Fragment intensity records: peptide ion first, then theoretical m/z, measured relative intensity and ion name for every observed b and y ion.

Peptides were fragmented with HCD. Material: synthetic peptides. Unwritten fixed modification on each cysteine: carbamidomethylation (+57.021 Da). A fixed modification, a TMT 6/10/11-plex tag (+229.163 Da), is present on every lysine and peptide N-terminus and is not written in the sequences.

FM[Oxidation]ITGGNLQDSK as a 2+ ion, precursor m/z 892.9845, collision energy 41
376.276 (27) = y1
377.239 (71) = b1
463.308 (100) = y2
524.274 (18) = b2
578.335 (22) = y3
637.358 (3) = b3
706.393 (16) = y4
738.406 (2) = b4
819.477 (8) = y5
852.449 (2) = b6
933.520 (4) = y6
966.492 (2) = b7
990.542 (6) = y7
1047.563 (22) = y8
1148.611 (9) = y9
1261.695 (3) = y10

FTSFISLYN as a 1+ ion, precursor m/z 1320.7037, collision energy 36
296.124 (4) = y2
377.239 (36) = b1
478.286 (32) = b2
565.318 (78) = b3
712.387 (100) = b4
825.471 (51) = b5
912.503 (55) = b6
1025.587 (9) = b7

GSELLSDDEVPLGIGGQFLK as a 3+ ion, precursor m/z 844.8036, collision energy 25
376.276 (23) = y1
439.768 (1) = y6++
489.360 (11) = y2
496.311 (4) = y7++
503.266 (1) = b3
524.821 (5) = y8++
616.350 (7) = b4
629.890 (100) = y10++
636.428 (14) = y3
679.424 (3) = y11++
729.434 (18) = b5
764.487 (4) = y4
816.466 (8) = b6
821.508 (11) = y5
878.530 (47) = y6
931.493 (5) = b7
991.614 (8) = y7
1046.520 (5) = b8
1048.635 (11) = y8
1161.719 (3) = y9
1175.563 (30) = b9
1258.772 (38) = y10
1274.631 (81) = b10
1484.768 (4) = b12
1541.790 (3) = b13